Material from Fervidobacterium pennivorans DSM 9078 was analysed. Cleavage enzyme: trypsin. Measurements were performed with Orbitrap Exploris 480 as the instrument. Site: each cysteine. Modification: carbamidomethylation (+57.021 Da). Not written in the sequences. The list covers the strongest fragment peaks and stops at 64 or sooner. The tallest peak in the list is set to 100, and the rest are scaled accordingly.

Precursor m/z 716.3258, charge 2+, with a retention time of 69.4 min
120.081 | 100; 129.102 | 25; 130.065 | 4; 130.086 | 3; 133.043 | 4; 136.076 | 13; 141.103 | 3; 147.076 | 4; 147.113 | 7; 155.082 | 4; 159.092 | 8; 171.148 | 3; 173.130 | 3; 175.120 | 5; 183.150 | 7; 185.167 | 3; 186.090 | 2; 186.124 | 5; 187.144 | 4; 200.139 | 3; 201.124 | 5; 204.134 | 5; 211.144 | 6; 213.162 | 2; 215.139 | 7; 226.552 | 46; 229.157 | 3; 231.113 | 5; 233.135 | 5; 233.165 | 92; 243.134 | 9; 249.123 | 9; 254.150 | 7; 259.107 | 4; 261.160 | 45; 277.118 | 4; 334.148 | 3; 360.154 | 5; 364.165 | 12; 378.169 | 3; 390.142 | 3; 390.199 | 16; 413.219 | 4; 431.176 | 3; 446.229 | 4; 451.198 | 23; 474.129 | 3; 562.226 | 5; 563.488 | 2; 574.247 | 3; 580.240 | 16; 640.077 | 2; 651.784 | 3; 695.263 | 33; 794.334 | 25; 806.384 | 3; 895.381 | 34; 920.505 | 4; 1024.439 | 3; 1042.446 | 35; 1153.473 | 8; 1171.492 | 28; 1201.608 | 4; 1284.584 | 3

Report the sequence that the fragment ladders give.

The precursor m/z of 716.3258 at charge 2+ translates to a neutral mass of 1430.637 Da.

From the C-terminus, the y series, with water plus one proton (19.018) as its origin:
y1 147.113: +128.095 = K
y2 204.134: +57.021 = G
y3 364.165: +160.031 = C(+57.02)
y4 451.198: +87.033 = S
y5 580.240: +129.042 = E
y6 695.263: +115.023 = D
y7 794.334: +99.071 = V
y8 895.381: +101.047 = T
y9 1042.446: +147.065 = F
y10 1171.492: +129.046 = E
y11 1284.584: +113.092 = L/I
Between the last y ion and the whole peptide (MH+): 147.06 = F

With a proton (1.007) as the starting point, the b ladder from the N-terminus reads:
b2 261.160: +260.153 = tentatively F + L/I, order unknown
b3 390.199: +129.039 = E

Matched peptide: FLEFTVDESCGK. Calculated mass: 1430.639 Da. These steps cannot tell L from I.

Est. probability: 0.99
Peak identities:
immonium F 120.081
a2 233.165
b2 261.160
y9 1042.446
y8 895.381
y6 695.263
y10 1171.492
y1-H2O 129.102
y7 794.334
y4 451.198
b3 390.199
y5 580.240
y3 364.165
int(FT) 249.123
int(LE) 243.134
y10-H2O 1153.473
y1 147.113
int(LE-CO) 215.139
y5-H2O 562.226
y2-H2O 186.124
y2 204.134
int(FT-H2O) 231.113
int(TV) 201.124
int(EFT-H2O) 360.154
int(EF) 277.118
immonium C(cam) 133.043
int(EF-H2O) 259.107
y1-NH3 130.086
y9-H2O 1024.439
int(VDES) 431.176
y11 1284.584
int(EFT) 378.169
int(TV-CO) 173.130